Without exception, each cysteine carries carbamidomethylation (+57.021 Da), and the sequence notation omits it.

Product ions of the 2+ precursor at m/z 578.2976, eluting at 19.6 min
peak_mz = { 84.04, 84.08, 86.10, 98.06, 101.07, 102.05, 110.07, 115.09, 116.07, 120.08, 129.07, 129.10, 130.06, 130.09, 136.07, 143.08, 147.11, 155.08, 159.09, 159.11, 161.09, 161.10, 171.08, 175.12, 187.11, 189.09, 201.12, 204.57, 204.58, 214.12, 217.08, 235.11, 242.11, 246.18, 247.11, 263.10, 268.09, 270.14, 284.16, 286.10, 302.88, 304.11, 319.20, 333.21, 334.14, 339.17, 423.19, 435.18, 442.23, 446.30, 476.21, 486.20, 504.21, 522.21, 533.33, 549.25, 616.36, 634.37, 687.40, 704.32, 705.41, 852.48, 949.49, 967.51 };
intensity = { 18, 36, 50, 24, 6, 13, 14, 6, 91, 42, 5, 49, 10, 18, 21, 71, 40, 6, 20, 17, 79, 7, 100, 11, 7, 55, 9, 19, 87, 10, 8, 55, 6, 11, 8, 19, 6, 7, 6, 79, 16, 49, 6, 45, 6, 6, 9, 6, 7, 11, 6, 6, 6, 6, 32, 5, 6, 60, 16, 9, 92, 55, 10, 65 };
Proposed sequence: STDFATSLSVK
Conf.: very high
Other candidates: -
Elemental formula: C50H82N12O19
Explained intensity: 68%
Protein's organism: Mus musculus
Observed mass: 1154.581 Da
Residues whose order the peaks leave open: S1-T2
Fragment assignments: {"147.11": "y_1", "246.18": "y_2", "333.21": "y_3", "446.30": "y_4", "533.33": "y_5", "634.37": "y_6", "705.41": "y_7", "852.48": "y_8", "967.51": "y_9", "189.09": "b_2", "304.11": "b_3", "522.21": "b_5", "129.10": "y_1-18", "130.09": "y_1-17", "616.36": "y_6-18", "687.40": "y_7-18", "949.49": "y_9-18", "171.08": "b_2-18", "286.10": "b_3-18", "504.21": "b_5-18", "161.09": "a_2", "159.11": "int SV-28", "187.11": "int SV", "201.12": "int SL", "217.08": "int TD", "235.11": "int DF-28", "263.10": "int DF", "334.14": "int DFA", "435.18": "int TDFA", "84.08": "imm K-17", "86.10": "imm L/I", "120.08": "imm F"}

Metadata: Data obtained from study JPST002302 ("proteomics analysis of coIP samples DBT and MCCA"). Sampled organism(s): Mus musculus. Conditions of this sample: genotype: wild type; treatment: anti-DBT antibody pull-down. The protein sample was treated with trypsin for digestion. Which instrument and fragmentation? Q Exactive and HCD.